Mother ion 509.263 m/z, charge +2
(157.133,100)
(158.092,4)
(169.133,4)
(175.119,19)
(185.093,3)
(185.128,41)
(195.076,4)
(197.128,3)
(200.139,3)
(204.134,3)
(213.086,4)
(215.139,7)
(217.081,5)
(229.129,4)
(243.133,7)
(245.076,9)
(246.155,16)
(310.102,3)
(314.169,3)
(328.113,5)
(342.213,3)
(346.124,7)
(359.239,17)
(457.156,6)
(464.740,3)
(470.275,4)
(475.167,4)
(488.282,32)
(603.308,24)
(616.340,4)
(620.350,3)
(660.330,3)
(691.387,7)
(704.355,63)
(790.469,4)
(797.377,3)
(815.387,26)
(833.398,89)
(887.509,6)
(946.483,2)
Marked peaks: y1+ 175.12, y2+ 246.16, y3+ 359.24, y4+ 488.28, y5+ 603.31, y6+ 704.36, y7+ 833.40, y8+ 946.48, b2+ 185.13, b3+ 314.17, y1-NH3+ 158.09, y2-NH3+ 229.13, y3-NH3+ 342.21, y4-H2O+ 470.28, y7-H2O+ 815.39, y8-H2O++ 464.74, a2+ 157.13, int LE-CO 215.14, int TD 217.08, int LE 243.13, int DE 245.08, int ETD-H2O 328.11, int ETD 346.12, int ETDE 475.17
Sequences that fit:
  ALETDEIAR	secure, 99%
Theoretical neutral mass: 1016.5138 Da
Cleavages seen: 8 of 8
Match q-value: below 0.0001
Protein match: NADH-dependent flavin oxidoreductase, Oye family (SPO2615, Q5LQ81)
Residues whose order the peaks leave open: none

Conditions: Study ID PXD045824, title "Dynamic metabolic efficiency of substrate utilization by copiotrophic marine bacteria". Organisms in this study: Alteromonas macleodii and Ruegeria pomeroyi DSS-3. Sample details: strain: DSS-3; material: cells; medium: acetate. Proteins were subjected to digestion with trypsin. Source instrument: Orbitrap Fusion.